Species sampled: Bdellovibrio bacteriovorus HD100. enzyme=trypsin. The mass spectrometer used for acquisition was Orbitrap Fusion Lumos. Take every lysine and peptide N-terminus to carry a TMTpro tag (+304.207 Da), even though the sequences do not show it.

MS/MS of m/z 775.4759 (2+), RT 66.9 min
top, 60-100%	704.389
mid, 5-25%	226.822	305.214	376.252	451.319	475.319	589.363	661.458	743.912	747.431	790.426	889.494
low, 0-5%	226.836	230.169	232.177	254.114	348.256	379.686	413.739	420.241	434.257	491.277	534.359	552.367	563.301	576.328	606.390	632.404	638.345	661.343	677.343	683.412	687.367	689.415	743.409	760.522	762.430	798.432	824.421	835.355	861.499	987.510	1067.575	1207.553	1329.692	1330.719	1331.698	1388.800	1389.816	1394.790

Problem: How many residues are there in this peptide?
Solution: Length: 8 residues.

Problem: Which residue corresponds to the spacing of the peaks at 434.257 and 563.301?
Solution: The interval measures 129.044 and matches glutamate (E), residue mass 129.043.

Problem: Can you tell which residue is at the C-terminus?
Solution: Lysine, symbol K.

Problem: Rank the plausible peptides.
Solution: EENLVPLK (0.99)

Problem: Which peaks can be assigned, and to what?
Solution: y1+ 451.319, y3+ 661.458, y4+ 760.522, b1+ 434.257, b2+ 563.301, b3+ 677.343, b4+ 790.426, b5+ 889.494, a4+ 762.430, a5+ 861.499, tag ion 305.214

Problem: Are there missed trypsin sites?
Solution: Zero.